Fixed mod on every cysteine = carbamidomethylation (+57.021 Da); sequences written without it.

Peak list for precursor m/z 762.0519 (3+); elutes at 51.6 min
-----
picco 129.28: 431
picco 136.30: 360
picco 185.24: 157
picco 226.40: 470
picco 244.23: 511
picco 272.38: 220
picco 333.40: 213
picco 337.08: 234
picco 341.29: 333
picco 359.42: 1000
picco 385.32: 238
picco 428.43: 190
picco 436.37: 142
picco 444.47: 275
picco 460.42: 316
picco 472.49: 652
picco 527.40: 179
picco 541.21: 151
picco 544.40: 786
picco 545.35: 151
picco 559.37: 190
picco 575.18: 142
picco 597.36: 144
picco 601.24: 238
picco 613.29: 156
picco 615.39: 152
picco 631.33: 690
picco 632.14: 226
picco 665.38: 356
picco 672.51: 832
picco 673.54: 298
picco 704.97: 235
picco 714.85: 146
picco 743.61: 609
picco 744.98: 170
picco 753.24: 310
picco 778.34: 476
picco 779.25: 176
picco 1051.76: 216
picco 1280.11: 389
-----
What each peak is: 136.30 = imm(Y) | 272.38 = y2+ | 337.08 = y6++ | 359.42 = y3+ | 436.37 = b4+ | 460.42 = y4+ | 613.29 = y12++ | 615.39 = b12++ | 672.51 = y6+ | 673.54 = y6+ isotope | 743.61 = y7+
Candidate sequences: {"SGYQQAASEHGLVVIAPDTSPR isolated at M+1": "75%", "SGYQQ[+0.9840]AASEHGLVVIAPDTSPR": "10%"}
Deamidation and a 13C precursor both add about 1 Da.
Protein match: S-formylglutathione hydrolase (Esd, Q9R0P3)
Location: 65-86
Observed mass: 2283.134 Da (M+1 peak)

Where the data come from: Species sampled: Mus musculus. The study profiles the retinal proteome of three inherited retinal degeneration mouse models (rd10, RhoP23H/WT and Rpe65 knockout) against age- and sex-matched wild-type mice to find shared disease pathways and drug targets in retinitis pigmentosa. Cohorts were raised at two institutions and measured in three facilities with data-dependent or data-independent acquisition. The runs here are P23H heterozygous retinas from one data-dependent acquisition cohort. Sample details: material: retina; genotype: RhoP23H/WT heterozygous; health: retinitis pigmentosa model (autosomal dominant). The protease used was trypsin. Measured on Orbitrap Fusion Lumos (HCD). Fragments were measured at unit resolution, so match them within 0.5 m/z.